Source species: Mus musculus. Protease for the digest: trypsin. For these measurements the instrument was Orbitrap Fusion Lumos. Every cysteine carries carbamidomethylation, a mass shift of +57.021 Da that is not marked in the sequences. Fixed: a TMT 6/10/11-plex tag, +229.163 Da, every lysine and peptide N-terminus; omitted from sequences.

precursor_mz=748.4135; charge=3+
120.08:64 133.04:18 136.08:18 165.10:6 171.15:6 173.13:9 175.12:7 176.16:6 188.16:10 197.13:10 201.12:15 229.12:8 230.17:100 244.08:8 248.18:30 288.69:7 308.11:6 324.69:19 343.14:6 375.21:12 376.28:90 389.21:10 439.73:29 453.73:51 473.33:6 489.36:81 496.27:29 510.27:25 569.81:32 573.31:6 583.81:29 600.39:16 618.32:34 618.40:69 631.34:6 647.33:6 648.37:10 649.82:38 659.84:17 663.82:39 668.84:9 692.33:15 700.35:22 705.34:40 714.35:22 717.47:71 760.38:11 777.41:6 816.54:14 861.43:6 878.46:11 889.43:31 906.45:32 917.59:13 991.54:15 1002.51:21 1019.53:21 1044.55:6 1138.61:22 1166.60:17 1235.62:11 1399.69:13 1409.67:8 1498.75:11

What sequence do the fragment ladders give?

The precursor at m/z 748.4135 with charge 3+ has a neutral mass of 2242.219 Da.

y ladder, starting at 19.018 for water plus a proton, read from the C-terminus:
y1 376.28: +357.26 = K(+229.16)
y2 489.36: +113.08 = L/I
y3 618.40: +129.04 = E
y4 717.47: +99.07 = V
y5 816.54: +99.07 = V
y6 917.59: +101.05 = T
Remainder from the last y ion to MH+: 1325.64 = residues left unassigned

Starting from a proton (1.007), the b series reads from the N-terminus:
b? 648.37: +647.36 = residues left unassigned
b? 777.41: +129.04 = E
b? 906.45: +129.04 = E
b? 1019.53: +113.08 = L/I
b? 1166.60: +147.07 = F

b 1166.60 plus y 917.59 differs from the neutral mass plus two protons by 160.04 = C(+57.02)

From these steps alone: {647.36}EELFCTVVELK. Leu and Ile weigh the same, so both are written L.

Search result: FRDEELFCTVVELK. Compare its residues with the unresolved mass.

(tmt)-FRD accounts for the 647.36 gap (calc. 647.359).
Total: 2242.207 Da calculated, 2242.219 Da from the precursor.

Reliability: 99%
Peak annotations: y1 (376.28); y2 (489.36); y3 (618.40); y4 (717.47); y5 (816.54); y6 (917.59); b3 (648.37); b3++ (324.69); b4 (777.41); b4++ (389.21); b5 (906.45); b5++ (453.73); b6 (1019.53); b6++ (510.27); b7 (1166.60); b7++ (583.81); b8++ (663.82); b9++ (714.35); y3-H2O (600.39); b3-NH3 (631.34); b4-NH3 (760.38); b5-NH3 (889.43); b6-NH3 (1002.51); b9-H2O (1409.67); b9-H2O++ (705.34); a5 (878.46); a6 (991.54); a7 (1138.61); int(TV-CO) (173.13); int(TV) (201.12); int(VE) (229.12); int(FC) (308.11); immonium F (120.08); immonium C(cam) (133.04); cleaved tag (230.17)